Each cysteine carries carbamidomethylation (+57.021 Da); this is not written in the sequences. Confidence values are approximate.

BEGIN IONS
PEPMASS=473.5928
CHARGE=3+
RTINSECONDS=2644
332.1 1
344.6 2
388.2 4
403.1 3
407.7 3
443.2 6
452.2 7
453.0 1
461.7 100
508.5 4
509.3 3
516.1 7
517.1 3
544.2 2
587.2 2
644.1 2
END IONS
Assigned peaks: 332.1 y3 +NAK | 403.1 y4 +A | 516.1 y5 +I | 587.2 y6 +A | 388.2 y8++ +ST | 644.1 b5 | 452.2 b8++ +STA | 508.5 b9++ +I | 407.7 b7-H2O++ | 443.2 b8-H2O++ | 517.1 y5 isotope
Sequence: KWDTISTAIANAK (0.99)
Formula: C63H103N17O20; Monoisotopic mass: 1417.7565 Da; Precursor mass error: +0.0 ppm; Intensity explained: 27%; Observed mass: 1417.757 Da; Order taken from the database: K1-I5, S6-T7, N11-K13

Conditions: The proteins had been digested by trypsin. The fragmentation method was CID. MS2 resolution: low (0.5 m/z tolerance).